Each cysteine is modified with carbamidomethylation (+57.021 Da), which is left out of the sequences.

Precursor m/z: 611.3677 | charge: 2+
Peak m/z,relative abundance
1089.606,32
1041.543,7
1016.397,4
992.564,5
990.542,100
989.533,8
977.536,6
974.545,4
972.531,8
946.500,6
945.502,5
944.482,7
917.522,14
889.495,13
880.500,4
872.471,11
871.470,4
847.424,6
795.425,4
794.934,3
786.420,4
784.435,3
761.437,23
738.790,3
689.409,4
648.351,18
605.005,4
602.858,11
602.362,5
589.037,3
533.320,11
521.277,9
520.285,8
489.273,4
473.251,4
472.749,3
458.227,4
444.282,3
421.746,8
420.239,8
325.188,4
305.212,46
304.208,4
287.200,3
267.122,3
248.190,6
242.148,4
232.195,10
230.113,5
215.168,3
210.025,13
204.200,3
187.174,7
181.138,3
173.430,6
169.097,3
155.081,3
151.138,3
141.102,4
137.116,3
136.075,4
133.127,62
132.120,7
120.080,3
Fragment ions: 151.138: y1 +K[+4.0251] | 248.190: y2 +P | 305.212: y3 +G | 420.239: y4 +D | 533.320: y5 +L | 648.351: y6 +D | 761.437: y7 +L | 889.495: y8 +Q | 990.542: y9 +T | 1089.606: y10 +V | 232.195: b2 +K[+4.0251]V | 689.409: b6 | 917.522: b8 +LD | 974.545: b9 +G | 133.127: y1-18 | 287.200: y3-18 | 871.470: y8-18 | 872.471: y8-17 | 972.531: y9-18 | 215.168: b2-17 | 444.282: b4-17 | 204.200: a2 | 602.362: p-18(2+) | 602.858: p-17(2+) | 155.081: int. GP | 230.113: int. TQ | 242.148: int. QL | 458.227: int. TQLD
Assignment: K[+4.0251]VTQLDLDGPK[+4.0251] [near certain]
Modifications: a SILAC label on K1 and a SILAC label on K11; Calculated monoisotopic mass: 1220.7216 Da; Precursor mass error: -0.6 ppm; Bonds covered: 10 of 10; From protein: 28 kDa heat- and acid-stable phosphoprotein (PDAP1, Q13442); Protein positions: 95-105; Order taken from the database: none

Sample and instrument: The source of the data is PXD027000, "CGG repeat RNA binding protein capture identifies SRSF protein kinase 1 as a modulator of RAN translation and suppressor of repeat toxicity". Sample organism: Homo sapiens. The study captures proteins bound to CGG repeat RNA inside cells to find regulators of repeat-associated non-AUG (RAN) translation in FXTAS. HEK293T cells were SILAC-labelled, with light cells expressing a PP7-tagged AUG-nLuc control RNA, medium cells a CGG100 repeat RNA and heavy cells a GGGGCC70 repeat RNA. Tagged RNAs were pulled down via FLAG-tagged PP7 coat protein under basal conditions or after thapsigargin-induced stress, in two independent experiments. Recorded for this sample: strain: HEK293T; material: cells; extract: FLAG pull-down of PP7-tagged RNA. Protease for the digest: trypsin. MS/MS on Orbitrap Fusion, fragmentation by HCD.